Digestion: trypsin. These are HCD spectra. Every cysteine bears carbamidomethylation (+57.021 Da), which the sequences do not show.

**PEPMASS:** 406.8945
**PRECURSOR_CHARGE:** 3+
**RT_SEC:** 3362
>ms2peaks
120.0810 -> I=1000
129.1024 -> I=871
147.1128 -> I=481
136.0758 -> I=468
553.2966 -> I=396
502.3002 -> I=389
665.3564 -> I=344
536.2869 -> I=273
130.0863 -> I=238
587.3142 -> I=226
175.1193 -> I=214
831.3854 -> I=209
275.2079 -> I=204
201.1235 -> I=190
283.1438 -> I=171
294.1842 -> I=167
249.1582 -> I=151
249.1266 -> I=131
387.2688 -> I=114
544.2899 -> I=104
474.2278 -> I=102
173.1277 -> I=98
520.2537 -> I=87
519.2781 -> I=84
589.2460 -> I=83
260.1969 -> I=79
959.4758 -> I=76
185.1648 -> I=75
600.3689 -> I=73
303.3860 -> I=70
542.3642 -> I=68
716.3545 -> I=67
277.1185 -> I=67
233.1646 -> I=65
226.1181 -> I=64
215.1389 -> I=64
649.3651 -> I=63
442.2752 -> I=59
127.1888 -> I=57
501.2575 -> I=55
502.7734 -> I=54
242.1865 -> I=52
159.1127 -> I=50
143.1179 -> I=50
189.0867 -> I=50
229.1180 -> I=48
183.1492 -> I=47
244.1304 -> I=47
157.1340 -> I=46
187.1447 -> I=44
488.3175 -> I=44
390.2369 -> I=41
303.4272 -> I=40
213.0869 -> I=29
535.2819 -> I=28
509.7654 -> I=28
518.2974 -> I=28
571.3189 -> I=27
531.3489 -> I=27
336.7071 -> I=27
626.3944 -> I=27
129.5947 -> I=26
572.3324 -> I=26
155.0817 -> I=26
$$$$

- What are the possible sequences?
  ITRTDIEDKK - almost certain, 99%

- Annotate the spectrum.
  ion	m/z
y1-H2O	129.10
y1	147.11
y9 2+	553.30
y1-NH3	130.09
b5	587.31
y2	275.21
y9-H2O 2+	544.29
internal TRTD	474.23
y4	519.28
b2	215.14
y8 2+	502.77
a2	187.14
y3	390.24
y2-NH3 2+	129.59